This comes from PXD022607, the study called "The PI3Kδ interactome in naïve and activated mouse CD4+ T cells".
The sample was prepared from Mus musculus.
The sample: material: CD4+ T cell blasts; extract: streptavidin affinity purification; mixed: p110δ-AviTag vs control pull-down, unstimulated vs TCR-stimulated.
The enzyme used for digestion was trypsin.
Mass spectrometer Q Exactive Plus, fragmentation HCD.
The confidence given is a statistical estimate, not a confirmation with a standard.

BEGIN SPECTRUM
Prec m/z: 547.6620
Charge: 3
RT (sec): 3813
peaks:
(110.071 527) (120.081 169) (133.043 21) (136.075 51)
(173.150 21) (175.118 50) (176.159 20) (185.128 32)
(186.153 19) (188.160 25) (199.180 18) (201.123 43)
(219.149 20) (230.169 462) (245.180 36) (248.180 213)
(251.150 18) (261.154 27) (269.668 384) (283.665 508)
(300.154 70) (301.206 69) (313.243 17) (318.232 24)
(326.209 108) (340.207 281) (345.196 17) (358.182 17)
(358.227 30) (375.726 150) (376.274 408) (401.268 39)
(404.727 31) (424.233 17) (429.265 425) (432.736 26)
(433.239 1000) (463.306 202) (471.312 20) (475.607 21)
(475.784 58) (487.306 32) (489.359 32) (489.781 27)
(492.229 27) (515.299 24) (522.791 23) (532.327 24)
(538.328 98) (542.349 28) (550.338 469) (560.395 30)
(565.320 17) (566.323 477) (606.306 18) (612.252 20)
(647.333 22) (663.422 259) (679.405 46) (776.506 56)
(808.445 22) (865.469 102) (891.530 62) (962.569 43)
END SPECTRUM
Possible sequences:
1) (+229.16)-AQHLADILSSK(+229.16) (99%)
PTMs: a TMT 6/10/11-plex tag on the N-terminus and a TMT 6/10/11-plex tag on K11; Elemental formula: C67[13C]8H127N17[15N]2O21; Calculated mass: 1639.9663 Da; Share of listed intensity explained: 77%; Backbone bonds with an ion: 10 of 10; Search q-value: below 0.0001; Order taken from the database: none
Peak assignments:
y1: 376.274
y2: 463.306
y3: 550.338
y4: 663.422
y5: 776.506
y6: 891.530
y7: 962.569
y8(2+): 538.328
b1: 301.206
b2: 429.265
b3: 566.323
b3(2+): 283.665
b4: 679.405
b4(2+): 340.207
b5(2+): 375.726
b6: 865.469
b6(2+): 433.239
b7(2+): 489.781
y3-H2O: 532.327
b6-H2O(2+): 424.233
a2: 401.268
internal LA: 185.128
internal LS: 201.123
internal HL: 251.150
internal LAD: 300.154
H immonium: 110.071
whole tag: 230.169